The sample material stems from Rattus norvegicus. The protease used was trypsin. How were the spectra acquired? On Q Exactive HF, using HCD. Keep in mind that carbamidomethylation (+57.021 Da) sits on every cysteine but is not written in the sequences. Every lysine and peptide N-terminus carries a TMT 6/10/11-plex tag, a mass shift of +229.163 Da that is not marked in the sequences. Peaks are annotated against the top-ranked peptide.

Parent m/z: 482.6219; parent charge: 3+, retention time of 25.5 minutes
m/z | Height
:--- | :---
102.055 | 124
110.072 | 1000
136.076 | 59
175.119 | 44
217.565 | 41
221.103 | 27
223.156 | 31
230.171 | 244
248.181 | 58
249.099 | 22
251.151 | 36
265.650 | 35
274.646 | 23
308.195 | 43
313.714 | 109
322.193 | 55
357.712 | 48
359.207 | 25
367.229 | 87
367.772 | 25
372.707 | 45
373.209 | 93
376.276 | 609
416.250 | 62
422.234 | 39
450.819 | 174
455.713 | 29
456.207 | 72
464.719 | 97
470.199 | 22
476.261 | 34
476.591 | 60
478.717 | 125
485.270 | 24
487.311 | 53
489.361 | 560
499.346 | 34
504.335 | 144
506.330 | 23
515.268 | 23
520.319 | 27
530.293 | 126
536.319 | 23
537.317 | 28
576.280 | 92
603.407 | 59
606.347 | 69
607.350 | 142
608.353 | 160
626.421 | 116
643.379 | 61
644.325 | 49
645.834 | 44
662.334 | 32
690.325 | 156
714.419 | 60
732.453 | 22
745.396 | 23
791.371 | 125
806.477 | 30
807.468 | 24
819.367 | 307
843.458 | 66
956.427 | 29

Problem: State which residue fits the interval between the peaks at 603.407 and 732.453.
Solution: A difference of 129.046 is observed; it matches glutamate (E), residue mass 129.043.

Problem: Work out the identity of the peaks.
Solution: 376.276 [y1 +K]; 504.335 [y2 +Q]; 603.407 [y3 +V]; 732.453 [y4 +E]; 367.229 [b1 +H]; 530.293 [b2 +Y]; 265.650 [b2 2+]; 643.379 [b3 +L]; 322.193 [b3 2+]; 714.419 [b4 +A]; 357.712 [b4 2+]; 843.458 [b5 +E]; 422.234 [b5 2+]; 487.311 [y2-NH3]; 102.055 [immonium E]; 110.072 [immonium H]; 136.076 [immonium Y]; 230.171 [intact tag]

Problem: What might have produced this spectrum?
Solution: HYLAEVQK (0.99)

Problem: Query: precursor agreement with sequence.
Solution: We calculate m/z 482.6221, so the error is -0.4 ppm.

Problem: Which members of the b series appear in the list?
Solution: b1, b2, b3, b4 and b5.

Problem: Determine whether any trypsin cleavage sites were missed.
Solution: Zero.

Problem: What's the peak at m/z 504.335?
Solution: Identity of m/z 504.335: y2 - the last 2 residues (QK), charge 1+.